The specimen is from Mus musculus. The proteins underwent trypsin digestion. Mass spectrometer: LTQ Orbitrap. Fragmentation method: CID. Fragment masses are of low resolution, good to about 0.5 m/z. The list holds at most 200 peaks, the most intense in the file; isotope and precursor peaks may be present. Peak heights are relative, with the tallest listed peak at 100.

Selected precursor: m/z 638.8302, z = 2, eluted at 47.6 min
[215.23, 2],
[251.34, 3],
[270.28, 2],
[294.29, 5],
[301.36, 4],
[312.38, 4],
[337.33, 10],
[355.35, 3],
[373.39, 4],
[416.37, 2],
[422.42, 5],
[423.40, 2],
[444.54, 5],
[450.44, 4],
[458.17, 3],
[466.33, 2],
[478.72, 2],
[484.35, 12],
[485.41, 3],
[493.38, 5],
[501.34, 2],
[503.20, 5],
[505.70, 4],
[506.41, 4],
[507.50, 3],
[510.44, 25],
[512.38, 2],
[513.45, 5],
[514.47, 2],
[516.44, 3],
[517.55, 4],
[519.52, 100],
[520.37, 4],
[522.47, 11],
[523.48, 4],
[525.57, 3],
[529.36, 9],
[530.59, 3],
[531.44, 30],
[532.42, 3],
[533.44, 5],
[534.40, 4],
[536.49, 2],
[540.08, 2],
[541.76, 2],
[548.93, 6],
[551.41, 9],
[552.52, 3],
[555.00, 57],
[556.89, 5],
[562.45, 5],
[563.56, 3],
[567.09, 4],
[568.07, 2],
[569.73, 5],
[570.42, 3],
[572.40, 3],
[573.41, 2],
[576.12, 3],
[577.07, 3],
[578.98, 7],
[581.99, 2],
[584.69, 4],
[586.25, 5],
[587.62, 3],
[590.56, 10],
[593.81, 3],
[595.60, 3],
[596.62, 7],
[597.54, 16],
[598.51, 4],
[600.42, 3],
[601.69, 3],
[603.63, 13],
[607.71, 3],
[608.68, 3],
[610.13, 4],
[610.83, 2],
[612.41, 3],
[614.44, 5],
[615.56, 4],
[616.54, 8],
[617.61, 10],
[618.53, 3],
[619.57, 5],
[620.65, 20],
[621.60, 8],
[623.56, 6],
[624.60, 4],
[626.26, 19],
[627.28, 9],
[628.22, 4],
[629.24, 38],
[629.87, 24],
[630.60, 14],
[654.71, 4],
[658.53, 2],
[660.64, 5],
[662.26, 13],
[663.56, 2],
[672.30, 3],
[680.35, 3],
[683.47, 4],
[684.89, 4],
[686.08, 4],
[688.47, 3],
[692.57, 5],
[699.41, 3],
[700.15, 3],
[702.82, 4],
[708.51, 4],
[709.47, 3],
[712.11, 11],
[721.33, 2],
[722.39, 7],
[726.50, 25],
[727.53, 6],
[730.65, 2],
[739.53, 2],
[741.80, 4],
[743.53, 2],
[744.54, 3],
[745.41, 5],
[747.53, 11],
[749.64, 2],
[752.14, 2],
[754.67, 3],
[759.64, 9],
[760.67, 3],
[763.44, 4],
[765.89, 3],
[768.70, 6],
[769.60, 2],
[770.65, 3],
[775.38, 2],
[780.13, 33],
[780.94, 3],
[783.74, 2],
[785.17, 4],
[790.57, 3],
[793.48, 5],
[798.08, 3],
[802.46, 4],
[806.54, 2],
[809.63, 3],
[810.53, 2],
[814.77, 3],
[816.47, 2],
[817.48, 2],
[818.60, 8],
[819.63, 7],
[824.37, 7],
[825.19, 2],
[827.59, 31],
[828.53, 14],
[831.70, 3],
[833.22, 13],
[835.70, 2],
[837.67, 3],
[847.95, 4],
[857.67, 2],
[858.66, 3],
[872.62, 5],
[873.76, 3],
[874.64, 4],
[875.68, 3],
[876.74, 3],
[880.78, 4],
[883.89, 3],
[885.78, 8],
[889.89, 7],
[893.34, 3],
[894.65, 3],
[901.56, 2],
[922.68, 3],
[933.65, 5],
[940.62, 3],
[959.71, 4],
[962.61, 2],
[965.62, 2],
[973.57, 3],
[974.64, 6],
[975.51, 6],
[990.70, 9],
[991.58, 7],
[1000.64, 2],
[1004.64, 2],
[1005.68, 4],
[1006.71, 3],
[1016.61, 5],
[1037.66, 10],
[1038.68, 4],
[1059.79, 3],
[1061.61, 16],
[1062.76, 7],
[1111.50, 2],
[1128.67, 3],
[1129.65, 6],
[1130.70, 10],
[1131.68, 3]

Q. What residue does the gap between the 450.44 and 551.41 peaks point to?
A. gap=100.97; residue=threonine (T); residue mass=101.05

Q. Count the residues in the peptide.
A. It contains 11 residues.

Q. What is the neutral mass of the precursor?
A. First m/z − 1.00728, then × 2: 1275.646 Da.

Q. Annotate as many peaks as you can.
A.
355.35 → y3
484.35 → y4
597.54 → y5
726.50 → y6
827.59 → y7
940.62 → y8
1037.66 → y9
519.52 → y9^2
337.33 → b3
450.44 → b4
551.41 → b5
1130.70 → b10
510.44 → y9-18^2
533.44 → b5-18
629.87 → precursor-18^2
485.41 → y4 13C
552.52 → b5 13C
598.51 → y5 13C
727.53 → y6 13C
828.53 → y7 13C
1038.68 → y9 13C
1131.68 → b10 13C

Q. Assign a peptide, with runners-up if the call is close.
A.
  [Gln->pyro-Glu]-QQPLTELEAHK (0.99)

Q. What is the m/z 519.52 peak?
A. The peak at m/z 519.52 is assigned to y9^2, which represents the last 9 residues (PLTELEAHK), charge 2+.

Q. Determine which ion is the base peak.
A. Ion: y9^2. m/z: 519.52. Corresponds to the last 9 residues (PLTELEAHK), charge 2+.

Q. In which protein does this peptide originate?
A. Coronin-7 (Coro7, Q9D2V7), residues 158 to 168; number of other genes with the same peptide: 1.

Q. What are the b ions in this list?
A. b3, b4, b5 and b10.